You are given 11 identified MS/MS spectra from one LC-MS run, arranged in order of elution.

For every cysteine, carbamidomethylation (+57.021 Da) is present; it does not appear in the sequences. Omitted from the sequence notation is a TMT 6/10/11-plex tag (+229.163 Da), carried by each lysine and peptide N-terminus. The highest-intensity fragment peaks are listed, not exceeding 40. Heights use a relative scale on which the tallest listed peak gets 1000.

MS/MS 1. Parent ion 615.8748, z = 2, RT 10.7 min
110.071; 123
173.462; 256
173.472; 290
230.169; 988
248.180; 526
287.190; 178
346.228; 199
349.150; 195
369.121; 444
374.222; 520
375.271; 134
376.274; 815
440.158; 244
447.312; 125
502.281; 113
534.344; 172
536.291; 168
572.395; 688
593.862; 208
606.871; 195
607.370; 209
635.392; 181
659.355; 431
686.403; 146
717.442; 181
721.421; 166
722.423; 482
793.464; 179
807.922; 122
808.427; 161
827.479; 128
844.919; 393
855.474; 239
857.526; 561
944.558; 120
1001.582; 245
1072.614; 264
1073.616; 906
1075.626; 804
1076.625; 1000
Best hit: GSPSTPVK
Match confidence: secure
Competing matches: n/a
Formula: C49[13C]8H97N11[15N]2O16
Theoretical neutral mass: 1229.7385 Da
Precursor error: -2.8 ppm
Intensity explained: 39%
Labelled peaks:
110.071; 123 [n/a]
173.462; 256 [n/a]
173.472; 290 [n/a]
230.169; 988 [whole tag]
248.180; 526 [n/a]
287.190; 178 [b1+]
346.228; 199 [a2+]
349.150; 195 [n/a]
369.121; 444 [n/a]
374.222; 520 [b2+]
375.271; 134 [n/a]
376.274; 815 [y1+]
440.158; 244 [n/a]
447.312; 125 [n/a]
502.281; 113 [n/a]
534.344; 172 [n/a]
536.291; 168 [n/a]
572.395; 688 [y3+]
593.862; 208 [n/a]
606.871; 195 [prec-H2O++]
607.370; 209 [prec-H2O++ isotope]
635.392; 181 [n/a]
659.355; 431 [b5+]
686.403; 146 [n/a]
717.442; 181 [n/a]
721.421; 166 [n/a]
722.423; 482 [n/a]
793.464; 179 [n/a]
807.922; 122 [n/a]
808.427; 161 [n/a]
827.479; 128 [a7+]
844.919; 393 [n/a]
855.474; 239 [b7+]
857.526; 561 [y6+]
944.558; 120 [y7+]
1001.582; 245 [n/a]
1072.614; 264 [n/a]
1073.616; 906 [n/a]
1075.626; 804 [n/a]
1076.625; 1000 [n/a]

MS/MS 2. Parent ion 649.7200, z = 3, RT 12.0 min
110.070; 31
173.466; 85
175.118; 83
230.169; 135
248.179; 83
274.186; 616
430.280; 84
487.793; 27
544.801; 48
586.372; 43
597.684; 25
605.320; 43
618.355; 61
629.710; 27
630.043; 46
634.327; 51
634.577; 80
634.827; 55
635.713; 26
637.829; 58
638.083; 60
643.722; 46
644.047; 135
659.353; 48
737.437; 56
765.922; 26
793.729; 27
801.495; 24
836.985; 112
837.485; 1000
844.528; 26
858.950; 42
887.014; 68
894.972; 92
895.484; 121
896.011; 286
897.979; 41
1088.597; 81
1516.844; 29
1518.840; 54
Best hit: KQEEDLKDVR
Match confidence: secure
Competing matches: n/a
Formula: C76[13C]12H150N19[15N]3O26
Theoretical neutral mass: 1946.1405 Da
Precursor error: -1.2 ppm
Intensity explained: 57%
Labelled peaks:
110.070; 31 [n/a]
173.466; 85 [n/a]
175.118; 83 [y1+]
230.169; 135 [whole tag]
248.179; 83 [n/a]
274.186; 616 [y2+]
430.280; 84 [y5++]
487.793; 27 [y6++]
544.801; 48 [b5++]
586.372; 43 [internal DLK]
597.684; 25 [n/a]
605.320; 43 [n/a]
618.355; 61 [n/a]
629.710; 27 [n/a]
630.043; 46 [n/a]
634.327; 51 [n/a]
634.577; 80 [n/a]
634.827; 55 [n/a]
635.713; 26 [n/a]
637.829; 58 [n/a]
638.083; 60 [n/a]
643.722; 46 [n/a]
644.047; 135 [prec-NH3+++]
659.353; 48 [n/a]
737.437; 56 [n/a]
765.922; 26 [n/a]
793.729; 27 [n/a]
801.495; 24 [n/a]
836.985; 112 [n/a]
837.485; 1000 [b8++]
844.528; 26 [b3+]
858.950; 42 [n/a]
887.014; 68 [b9++]
894.972; 92 [n/a]
895.484; 121 [n/a]
896.011; 286 [n/a]
897.979; 41 [n/a]
1088.597; 81 [b5+]
1516.844; 29 [n/a]
1518.840; 54 [n/a]

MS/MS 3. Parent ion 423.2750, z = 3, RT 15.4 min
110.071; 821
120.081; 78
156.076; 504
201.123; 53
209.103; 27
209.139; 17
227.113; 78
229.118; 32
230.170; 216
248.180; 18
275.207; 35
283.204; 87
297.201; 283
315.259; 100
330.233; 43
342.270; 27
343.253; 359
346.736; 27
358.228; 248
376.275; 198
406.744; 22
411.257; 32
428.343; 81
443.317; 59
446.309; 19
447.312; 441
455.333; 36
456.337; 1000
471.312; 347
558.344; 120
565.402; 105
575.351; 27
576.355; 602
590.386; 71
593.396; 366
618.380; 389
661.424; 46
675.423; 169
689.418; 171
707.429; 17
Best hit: IIHVEAK
Match confidence: secure
Competing matches: n/a
Formula: C53[13C]8H104N12[15N]2O14
Theoretical neutral mass: 1266.8066 Da
Precursor error: -2.7 ppm
Intensity explained: 68%
Labelled peaks:
110.071; 821 [imm. H]
120.081; 78 [n/a]
156.076; 504 [n/a]
201.123; 53 [internal VE-CO]
209.103; 27 [n/a]
209.139; 17 [n/a]
227.113; 78 [n/a]
229.118; 32 [internal VE]
230.170; 216 [whole tag]
248.180; 18 [n/a]
275.207; 35 [n/a]
283.204; 87 [n/a]
297.201; 283 [b3++]
315.259; 100 [a1+]
330.233; 43 [n/a]
342.270; 27 [n/a]
343.253; 359 [b1+]
346.736; 27 [b4++]
358.228; 248 [n/a]
376.275; 198 [y1+]
406.744; 22 [y5++]
411.257; 32 [b5++]
428.343; 81 [a2+]
443.317; 59 [n/a]
446.309; 19 [n/a]
447.312; 441 [y2+]
455.333; 36 [n/a]
456.337; 1000 [b2+]
471.312; 347 [n/a]
558.344; 120 [y3-H2O+]
565.402; 105 [a3+]
575.351; 27 [n/a]
576.355; 602 [y3+]
590.386; 71 [n/a]
593.396; 366 [b3+]
618.380; 389 [n/a]
661.424; 46 [n/a]
675.423; 169 [y4+]
689.418; 171 [n/a]
707.429; 17 [n/a]

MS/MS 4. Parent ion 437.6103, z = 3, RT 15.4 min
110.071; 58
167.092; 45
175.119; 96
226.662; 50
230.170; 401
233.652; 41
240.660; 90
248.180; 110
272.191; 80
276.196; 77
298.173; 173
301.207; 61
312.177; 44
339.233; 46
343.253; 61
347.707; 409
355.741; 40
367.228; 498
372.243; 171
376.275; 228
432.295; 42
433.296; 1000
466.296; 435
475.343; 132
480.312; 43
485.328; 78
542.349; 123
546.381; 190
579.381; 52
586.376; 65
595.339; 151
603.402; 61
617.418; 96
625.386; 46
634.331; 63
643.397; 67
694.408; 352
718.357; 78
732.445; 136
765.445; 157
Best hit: HVIDAIGK
Match confidence: secure
Competing matches: n/a
Formula: C54[13C]8H105N13[15N]2O15
Theoretical neutral mass: 1309.8124 Da
Precursor error: -2.5 ppm
Intensity explained: 67%
Labelled peaks:
110.071; 58 [imm. H]
167.092; 45 [n/a]
175.119; 96 [n/a]
226.662; 50 [n/a]
230.170; 401 [whole tag]
233.652; 41 [b2++]
240.660; 90 [n/a]
248.180; 110 [n/a]
272.191; 80 [n/a]
276.196; 77 [n/a]
298.173; 173 [n/a]
301.207; 61 [n/a]
312.177; 44 [n/a]
339.233; 46 [a1+]
343.253; 61 [n/a]
347.707; 409 [b4++]
355.741; 40 [n/a]
367.228; 498 [b1+]
372.243; 171 [n/a]
376.275; 228 [y1+]
432.295; 42 [n/a]
433.296; 1000 [y2+]
466.296; 435 [b2+]
475.343; 132 [n/a]
480.312; 43 [n/a]
485.328; 78 [n/a]
542.349; 123 [n/a]
546.381; 190 [y3+]
579.381; 52 [b3+]
586.376; 65 [n/a]
595.339; 151 [n/a]
603.402; 61 [n/a]
617.418; 96 [y4+]
625.386; 46 [n/a]
634.331; 63 [n/a]
643.397; 67 [n/a]
694.408; 352 [b4+]
718.357; 78 [n/a]
732.445; 136 [y5+]
765.445; 157 [b5+]

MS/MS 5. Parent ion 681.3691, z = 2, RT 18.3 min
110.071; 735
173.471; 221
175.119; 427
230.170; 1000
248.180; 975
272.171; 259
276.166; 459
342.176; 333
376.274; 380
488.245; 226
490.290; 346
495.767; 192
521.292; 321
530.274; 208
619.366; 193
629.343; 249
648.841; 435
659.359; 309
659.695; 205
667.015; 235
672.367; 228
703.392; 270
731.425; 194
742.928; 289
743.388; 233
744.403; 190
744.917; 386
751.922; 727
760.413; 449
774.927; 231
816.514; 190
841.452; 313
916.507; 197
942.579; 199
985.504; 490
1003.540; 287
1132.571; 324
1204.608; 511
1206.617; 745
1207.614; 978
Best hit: FGSPLGQSPSR
Match confidence: secure
Competing matches: n/a
Formula: C57[13C]4H97N16[15N]O18
Theoretical neutral mass: 1360.7302 Da
Precursor error: -4.8 ppm
Intensity explained: 26%
Labelled peaks:
110.071; 735 [n/a]
173.471; 221 [n/a]
175.119; 427 [y1+]
230.170; 1000 [whole tag]
248.180; 975 [n/a]
272.171; 259 [n/a]
276.166; 459 [n/a]
342.176; 333 [y3-NH3+]
376.274; 380 [n/a]
488.245; 226 [n/a]
490.290; 346 [n/a]
495.767; 192 [n/a]
521.292; 321 [b3+]
530.274; 208 [n/a]
619.366; 193 [n/a]
629.343; 249 [n/a]
648.841; 435 [n/a]
659.359; 309 [n/a]
659.695; 205 [n/a]
667.015; 235 [n/a]
672.367; 228 [prec-H2O++]
703.392; 270 [n/a]
731.425; 194 [b5+]
742.928; 289 [n/a]
743.388; 233 [n/a]
744.403; 190 [y7+]
744.917; 386 [n/a]
751.922; 727 [n/a]
760.413; 449 [n/a]
774.927; 231 [n/a]
816.514; 190 [n/a]
841.452; 313 [y8+]
916.507; 197 [b7+]
942.579; 199 [n/a]
985.504; 490 [y10+]
1003.540; 287 [b8+]
1132.571; 324 [n/a]
1204.608; 511 [n/a]
1206.617; 745 [n/a]
1207.614; 978 [n/a]

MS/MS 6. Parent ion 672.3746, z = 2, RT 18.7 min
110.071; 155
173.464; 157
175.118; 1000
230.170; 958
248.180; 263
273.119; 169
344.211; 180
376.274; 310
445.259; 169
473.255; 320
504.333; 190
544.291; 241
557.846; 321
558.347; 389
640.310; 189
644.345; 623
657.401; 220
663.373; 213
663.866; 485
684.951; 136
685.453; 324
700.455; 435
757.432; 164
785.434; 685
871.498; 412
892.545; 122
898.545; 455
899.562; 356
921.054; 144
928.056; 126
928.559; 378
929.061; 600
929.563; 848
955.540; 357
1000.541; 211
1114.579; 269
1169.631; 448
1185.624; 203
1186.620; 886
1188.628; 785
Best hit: NEAQLLGVDR
Match confidence: secure
Competing matches: n/a
Formula: C54[13C]4H99N16[15N]O19
Theoretical neutral mass: 1342.7408 Da
Precursor error: -4.6 ppm
Intensity explained: 39%
Labelled peaks:
110.071; 155 [n/a]
173.464; 157 [n/a]
175.118; 1000 [y1+]
230.170; 958 [whole tag]
248.180; 263 [n/a]
273.119; 169 [y2-NH3+]
344.211; 180 [b1+]
376.274; 310 [n/a]
445.259; 169 [a2+]
473.255; 320 [b2+]
504.333; 190 [n/a]
544.291; 241 [b3+]
557.846; 321 [n/a]
558.347; 389 [n/a]
640.310; 189 [n/a]
644.345; 623 [n/a]
657.401; 220 [n/a]
663.373; 213 [prec-H2O++]
663.866; 485 [prec-NH3++]
684.951; 136 [n/a]
685.453; 324 [n/a]
700.455; 435 [n/a]
757.432; 164 [n/a]
785.434; 685 [b5+]
871.498; 412 [y8+]
892.545; 122 [n/a]
898.545; 455 [n/a]
899.562; 356 [n/a]
921.054; 144 [n/a]
928.056; 126 [n/a]
928.559; 378 [n/a]
929.061; 600 [n/a]
929.563; 848 [n/a]
955.540; 357 [b7+]
1000.541; 211 [y9+]
1114.579; 269 [n/a]
1169.631; 448 [b9+]
1185.624; 203 [n/a]
1186.620; 886 [n/a]
1188.628; 785 [n/a]

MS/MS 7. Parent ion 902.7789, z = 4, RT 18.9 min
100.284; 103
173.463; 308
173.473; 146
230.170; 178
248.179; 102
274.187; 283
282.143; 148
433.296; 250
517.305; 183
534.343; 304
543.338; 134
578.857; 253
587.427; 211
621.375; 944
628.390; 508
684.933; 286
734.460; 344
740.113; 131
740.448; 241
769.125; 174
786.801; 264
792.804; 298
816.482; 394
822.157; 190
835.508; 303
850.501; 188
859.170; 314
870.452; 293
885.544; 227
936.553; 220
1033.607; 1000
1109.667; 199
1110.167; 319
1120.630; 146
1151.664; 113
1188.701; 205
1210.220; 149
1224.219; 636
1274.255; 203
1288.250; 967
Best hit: KPAAGTTAVLPTRPAVIDSAAQPTTISTGK
Match confidence: secure
Competing matches: n/a
Formula: C151[13C]12H278N39[15N]3O48
Theoretical neutral mass: 3607.0917 Da
Precursor error: -1.5 ppm
Intensity explained: 77%
Labelled peaks:
100.284; 103 [n/a]
173.463; 308 [n/a]
173.473; 146 [n/a]
230.170; 178 [whole tag]
248.179; 102 [n/a]
274.187; 283 [n/a]
282.143; 148 [n/a]
433.296; 250 [y2+]
517.305; 183 [y8++]
534.343; 304 [y3+]
543.338; 134 [b7++]
578.857; 253 [b8++]
587.427; 211 [b1+]
621.375; 944 [y4+]
628.390; 508 [b9++]
684.933; 286 [b10++]
734.460; 344 [y5+]
740.113; 131 [b18+++]
740.448; 241 [b18+++ isotope]
769.125; 174 [b19+++]
786.801; 264 [n/a]
792.804; 298 [b20+++]
816.482; 394 [b21+++]
822.157; 190 [n/a]
835.508; 303 [y6+]
850.501; 188 [n/a]
859.170; 314 [b22+++]
870.452; 293 [n/a]
885.544; 227 [n/a]
936.553; 220 [y7+]
1033.607; 1000 [y8+]
1109.667; 199 [b18++]
1110.167; 319 [b18++ isotope]
1120.630; 146 [y20++]
1151.664; 113 [n/a]
1188.701; 205 [b20++]
1210.220; 149 [n/a]
1224.219; 636 [b21++]
1274.255; 203 [n/a]
1288.250; 967 [b22++]

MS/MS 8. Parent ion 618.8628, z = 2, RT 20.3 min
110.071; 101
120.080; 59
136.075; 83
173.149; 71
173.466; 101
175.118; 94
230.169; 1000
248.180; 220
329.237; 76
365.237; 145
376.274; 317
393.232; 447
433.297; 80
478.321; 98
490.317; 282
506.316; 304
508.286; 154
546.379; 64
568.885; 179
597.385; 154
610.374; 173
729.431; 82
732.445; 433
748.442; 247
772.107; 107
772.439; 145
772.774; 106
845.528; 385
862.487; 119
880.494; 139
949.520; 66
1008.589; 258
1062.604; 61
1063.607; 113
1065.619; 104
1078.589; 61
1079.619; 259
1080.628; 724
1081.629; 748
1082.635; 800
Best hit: VITADGYLR
Match confidence: probable
Competing matches: n/a
Formula: C53[13C]4H94N13[15N]O16
Theoretical neutral mass: 1235.7077 Da
Precursor error: +2.7 ppm
Intensity explained: 18%
Labelled peaks:
110.071; 101 [n/a]
120.080; 59 [n/a]
136.075; 83 [imm. Y]
173.149; 71 [n/a]
173.466; 101 [n/a]
175.118; 94 [y1+]
230.169; 1000 [whole tag]
248.180; 220 [n/a]
329.237; 76 [b1+]
365.237; 145 [n/a]
376.274; 317 [n/a]
393.232; 447 [n/a]
433.297; 80 [n/a]
478.321; 98 [n/a]
490.317; 282 [n/a]
506.316; 304 [n/a]
508.286; 154 [y4+]
546.379; 64 [n/a]
568.885; 179 [n/a]
597.385; 154 [n/a]
610.374; 173 [n/a]
729.431; 82 [b5+]
732.445; 433 [n/a]
748.442; 247 [n/a]
772.107; 107 [n/a]
772.439; 145 [n/a]
772.774; 106 [n/a]
845.528; 385 [n/a]
862.487; 119 [n/a]
880.494; 139 [n/a]
949.520; 66 [b7+]
1008.589; 258 [n/a]
1062.604; 61 [b8+]
1063.607; 113 [n/a]
1065.619; 104 [n/a]
1078.589; 61 [n/a]
1079.619; 259 [n/a]
1080.628; 724 [n/a]
1081.629; 748 [n/a]
1082.635; 800 [n/a]

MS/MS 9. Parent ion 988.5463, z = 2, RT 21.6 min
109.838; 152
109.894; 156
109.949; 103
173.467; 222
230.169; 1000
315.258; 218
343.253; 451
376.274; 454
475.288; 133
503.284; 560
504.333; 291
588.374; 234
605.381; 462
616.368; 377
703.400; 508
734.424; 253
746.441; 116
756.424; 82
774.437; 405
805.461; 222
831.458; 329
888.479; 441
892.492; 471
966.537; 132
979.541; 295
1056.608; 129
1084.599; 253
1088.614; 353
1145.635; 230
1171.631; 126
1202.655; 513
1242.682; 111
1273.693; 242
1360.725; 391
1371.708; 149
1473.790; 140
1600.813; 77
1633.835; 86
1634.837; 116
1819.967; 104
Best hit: LCLSAGGPVSAETQK
Match confidence: secure
Competing matches: n/a
Formula: C79[13C]8H148N20[15N]2O27S
Theoretical neutral mass: 1975.0814 Da
Precursor error: -1.7 ppm
Intensity explained: 90%
Labelled peaks:
109.838; 152 [n/a]
109.894; 156 [n/a]
109.949; 103 [n/a]
173.467; 222 [n/a]
230.169; 1000 [whole tag]
315.258; 218 [a1+]
343.253; 451 [b1+]
376.274; 454 [y1+]
475.288; 133 [a2+]
503.284; 560 [b2+]
504.333; 291 [y2+]
588.374; 234 [a3+]
605.381; 462 [y3+]
616.368; 377 [b3+]
703.400; 508 [b4+]
734.424; 253 [y4+]
746.441; 116 [a5+]
756.424; 82 [b5-H2O+]
774.437; 405 [b5+]
805.461; 222 [y5+]
831.458; 329 [b6+]
888.479; 441 [b7+]
892.492; 471 [y6+]
966.537; 132 [n/a]
979.541; 295 [prec-H2O++]
1056.608; 129 [a9+]
1084.599; 253 [b9+]
1088.614; 353 [y8+]
1145.635; 230 [y9+]
1171.631; 126 [b10+]
1202.655; 513 [y10+]
1242.682; 111 [n/a]
1273.693; 242 [y11+]
1360.725; 391 [y12+]
1371.708; 149 [b12+]
1473.790; 140 [n/a]
1600.813; 77 [b14+]
1633.835; 86 [y14+]
1634.837; 116 [y14+ isotope]
1819.967; 104 [n/a]

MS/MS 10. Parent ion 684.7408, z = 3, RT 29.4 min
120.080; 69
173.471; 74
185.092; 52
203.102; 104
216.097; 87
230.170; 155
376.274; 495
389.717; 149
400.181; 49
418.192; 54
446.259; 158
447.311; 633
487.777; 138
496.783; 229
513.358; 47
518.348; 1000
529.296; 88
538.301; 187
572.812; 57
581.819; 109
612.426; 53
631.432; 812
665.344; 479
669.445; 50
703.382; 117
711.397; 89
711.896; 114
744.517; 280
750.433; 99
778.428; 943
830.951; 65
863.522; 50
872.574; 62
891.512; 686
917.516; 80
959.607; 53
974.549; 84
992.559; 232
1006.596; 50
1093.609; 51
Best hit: YASNLITTSQLIAAK
Match confidence: secure
Competing matches: n/a
Formula: C87[13C]8H160N20[15N]2O27
Theoretical neutral mass: 2051.2032 Da
Precursor error: -1.3 ppm
Intensity explained: 78%
Labelled peaks:
120.080; 69 [n/a]
173.471; 74 [n/a]
185.092; 52 [internal TT-H2O]
203.102; 104 [internal TT]
216.097; 87 [internal SQ]
230.170; 155 [whole tag]
376.274; 495 [y1+]
389.717; 149 [n/a]
400.181; 49 [n/a]
418.192; 54 [internal TTSQ]
446.259; 158 [b2-H2O+]
447.311; 633 [y2+]
487.777; 138 [n/a]
496.783; 229 [n/a]
513.358; 47 [n/a]
518.348; 1000 [y3+]
529.296; 88 [n/a]
538.301; 187 [n/a]
572.812; 57 [n/a]
581.819; 109 [n/a]
612.426; 53 [n/a]
631.432; 812 [y4+]
665.344; 479 [b4+]
669.445; 50 [n/a]
703.382; 117 [n/a]
711.397; 89 [n/a]
711.896; 114 [n/a]
744.517; 280 [y5+]
750.433; 99 [a5+]
778.428; 943 [b5+]
830.951; 65 [n/a]
863.522; 50 [a6+]
872.574; 62 [y6+]
891.512; 686 [b6+]
917.516; 80 [n/a]
959.607; 53 [y7+]
974.549; 84 [b7-H2O+]
992.559; 232 [b7+]
1006.596; 50 [n/a]
1093.609; 51 [b8+]

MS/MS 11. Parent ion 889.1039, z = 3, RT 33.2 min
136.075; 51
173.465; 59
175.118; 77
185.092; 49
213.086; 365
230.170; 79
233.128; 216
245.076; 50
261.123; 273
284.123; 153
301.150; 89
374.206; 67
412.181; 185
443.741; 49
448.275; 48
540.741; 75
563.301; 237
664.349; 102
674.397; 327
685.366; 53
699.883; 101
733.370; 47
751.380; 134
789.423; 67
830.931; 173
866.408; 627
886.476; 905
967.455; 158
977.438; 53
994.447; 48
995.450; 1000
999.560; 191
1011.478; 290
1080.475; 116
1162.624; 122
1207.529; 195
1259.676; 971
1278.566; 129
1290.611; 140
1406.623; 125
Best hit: AFDTSDEPDAQPYLPDSILWR
Match confidence: secure
Competing matches: n/a
Formula: C118[13C]4H178N27[15N]O39
Theoretical neutral mass: 2664.2911 Da
Precursor error: -0.4 ppm
Intensity explained: 87%
Labelled peaks:
136.075; 51 [imm. Y]
173.465; 59 [n/a]
175.118; 77 [y1+]
185.092; 49 [internal PD-CO]
213.086; 365 [internal PD]
230.170; 79 [whole tag]
233.128; 216 [internal PY-CO]
245.076; 50 [internal DE]
261.123; 273 [internal PY]
284.123; 153 [internal PDA]
301.150; 89 [n/a]
374.206; 67 [internal PYL]
412.181; 185 [internal PDAQ]
443.741; 49 [y7++]
448.275; 48 [b2+]
540.741; 75 [n/a]
563.301; 237 [b3+]
664.349; 102 [b4+]
674.397; 327 [y5+]
685.366; 53 [y11-H2O++]
699.883; 101 [n/a]
733.370; 47 [b5-H2O+]
751.380; 134 [b5+]
789.423; 67 [y6+]
830.931; 173 [n/a]
866.408; 627 [b6+]
886.476; 905 [y7+]
967.455; 158 [a7+]
977.438; 53 [b7-H2O+]
994.447; 48 [n/a]
995.450; 1000 [b7+]
999.560; 191 [y8+]
1011.478; 290 [n/a]
1080.475; 116 [n/a]
1162.624; 122 [y9+]
1207.529; 195 [b9+]
1259.676; 971 [y10+]
1278.566; 129 [b10+]
1290.611; 140 [n/a]
1406.623; 125 [b11+]

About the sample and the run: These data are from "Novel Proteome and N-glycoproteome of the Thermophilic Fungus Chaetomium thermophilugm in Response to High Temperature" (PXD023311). The material is from Thermochaetoides thermophila. Protein digestion was performed with trypsin. Measured on Q Exactive Plus (HCD).